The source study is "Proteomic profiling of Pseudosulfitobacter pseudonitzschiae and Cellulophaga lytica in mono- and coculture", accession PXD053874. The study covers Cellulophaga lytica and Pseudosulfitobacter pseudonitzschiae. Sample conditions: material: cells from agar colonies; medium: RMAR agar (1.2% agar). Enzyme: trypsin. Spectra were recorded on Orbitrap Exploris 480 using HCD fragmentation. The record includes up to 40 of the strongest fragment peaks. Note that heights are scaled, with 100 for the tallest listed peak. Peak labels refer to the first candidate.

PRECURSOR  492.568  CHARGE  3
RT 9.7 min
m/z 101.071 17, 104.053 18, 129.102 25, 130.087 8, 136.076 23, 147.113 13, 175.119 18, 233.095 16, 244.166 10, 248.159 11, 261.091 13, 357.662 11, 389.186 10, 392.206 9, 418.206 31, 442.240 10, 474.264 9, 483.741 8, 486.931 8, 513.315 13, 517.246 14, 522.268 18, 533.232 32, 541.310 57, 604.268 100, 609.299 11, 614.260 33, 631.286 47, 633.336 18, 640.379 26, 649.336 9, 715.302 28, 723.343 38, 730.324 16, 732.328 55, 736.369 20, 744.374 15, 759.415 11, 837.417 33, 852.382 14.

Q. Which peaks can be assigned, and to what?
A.
mz,ion
175.119,y1
418.206,y3
533.232,y4
604.268,y5
732.328,y6
389.186,b3
517.246,b4
631.286,b5
744.374,b6
715.302,y6-NH3
357.662,y6-H2O 2+
614.260,b5-NH3
233.095,int. EM-CO
261.091,int. EM
101.071,immonium Q
104.053,immonium M

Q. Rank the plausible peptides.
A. {"KEMQNLQADNER": "99%"}
Likely also present: ERVGVVTSNKMEK (3+), giving y1 147.113, b4 442.240, b5 541.310, b6 640.379, y5 649.336, y6 736.369, y7 837.417